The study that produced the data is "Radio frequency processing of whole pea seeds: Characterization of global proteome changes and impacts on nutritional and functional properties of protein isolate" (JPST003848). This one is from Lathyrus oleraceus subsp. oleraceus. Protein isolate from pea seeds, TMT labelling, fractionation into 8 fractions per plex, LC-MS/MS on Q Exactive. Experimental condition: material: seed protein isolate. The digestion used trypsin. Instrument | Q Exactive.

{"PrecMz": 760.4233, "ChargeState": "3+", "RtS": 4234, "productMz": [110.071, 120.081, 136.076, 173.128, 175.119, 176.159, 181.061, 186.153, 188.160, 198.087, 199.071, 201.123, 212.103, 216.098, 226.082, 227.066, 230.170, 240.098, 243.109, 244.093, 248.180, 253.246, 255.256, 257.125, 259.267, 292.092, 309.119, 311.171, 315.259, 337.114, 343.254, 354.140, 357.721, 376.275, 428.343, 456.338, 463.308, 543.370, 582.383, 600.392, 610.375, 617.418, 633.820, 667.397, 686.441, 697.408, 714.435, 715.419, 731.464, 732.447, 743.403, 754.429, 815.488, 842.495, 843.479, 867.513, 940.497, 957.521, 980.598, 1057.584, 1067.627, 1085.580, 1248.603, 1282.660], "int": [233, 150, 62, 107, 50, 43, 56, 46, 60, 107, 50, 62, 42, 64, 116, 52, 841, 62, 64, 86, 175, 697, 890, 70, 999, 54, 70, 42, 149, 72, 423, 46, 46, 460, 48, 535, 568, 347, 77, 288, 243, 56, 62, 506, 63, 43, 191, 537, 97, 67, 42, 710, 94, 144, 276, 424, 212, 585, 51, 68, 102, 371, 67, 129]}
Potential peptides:
* [+229.1629]-LLSGNQNQQSILSGFSK[+229.1629] (prob. 90%)
Theoretical neutral mass: 2278.2687 Da
Precursor neutral mass: 2278.248 Da
Termini: one end was not made by the enzyme
Order not fixed by the main ion series: N7-Q9
Ions assigned: {"120.081": "imm. F", "173.128": "internal LS-CO", "198.087": "internal QS-H2O", "201.123": "internal LS", "216.098": "internal QS", "230.170": "intact tag", "243.109": "internal NQ", "257.125": "internal QQ", "315.259": "a1", "343.254": "b1", "376.275": "y1", "428.343": "a2", "456.338": "b2", "463.308": "y2", "543.370": "b3", "582.383": "b4-H2O", "600.392": "b4", "610.375": "y3", "667.397": "y4", "686.441": "a5", "697.408": "b5-NH3", "714.435": "b5", "754.429": "y5", "842.495": "b6", "867.513": "y6", "980.598": "y7", "1067.627": "y8", "1282.660": "b10-NH3"}